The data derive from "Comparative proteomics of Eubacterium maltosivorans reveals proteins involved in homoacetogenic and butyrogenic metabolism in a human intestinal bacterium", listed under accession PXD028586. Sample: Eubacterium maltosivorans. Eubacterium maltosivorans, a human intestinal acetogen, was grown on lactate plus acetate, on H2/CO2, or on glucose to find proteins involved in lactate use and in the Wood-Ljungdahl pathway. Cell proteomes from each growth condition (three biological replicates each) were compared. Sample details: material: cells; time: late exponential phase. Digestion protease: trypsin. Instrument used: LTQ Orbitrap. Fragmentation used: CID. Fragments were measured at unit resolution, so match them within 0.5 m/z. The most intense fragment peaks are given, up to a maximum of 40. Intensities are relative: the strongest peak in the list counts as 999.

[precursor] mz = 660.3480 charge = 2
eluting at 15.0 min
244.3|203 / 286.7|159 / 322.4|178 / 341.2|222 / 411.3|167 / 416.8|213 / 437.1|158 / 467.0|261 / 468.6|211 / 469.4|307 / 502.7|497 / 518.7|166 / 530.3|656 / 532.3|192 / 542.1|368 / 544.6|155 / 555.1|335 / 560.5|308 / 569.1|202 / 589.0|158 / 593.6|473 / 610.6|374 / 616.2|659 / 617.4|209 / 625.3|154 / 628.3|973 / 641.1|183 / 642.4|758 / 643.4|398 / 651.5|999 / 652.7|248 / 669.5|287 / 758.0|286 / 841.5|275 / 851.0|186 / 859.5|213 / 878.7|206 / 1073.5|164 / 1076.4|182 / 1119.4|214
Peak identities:
244.3 → y2 +PK
341.2 → y3 +P
469.4 → y4 +K
841.5 → y8
502.7 → y9++ +Y
1119.4 → y10 +D
560.5 → y10++
610.6 → y11++ +T
1076.4 → b10
651.5 → parent-H2O++
Shortlist:
#1 VTDYGTVDKPPK (confident)
Modifications: none
Elemental formula: C59H94N14O20
Error: +3.5 ppm
Backbone bonds with an ion: 7 of 11
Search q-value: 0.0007
From protein: Translation initiation factor IF-3 (infC, A0A4P9C753)
Protein's organism: Eubacterium maltosivorans
Observed mass: 1318.681 Da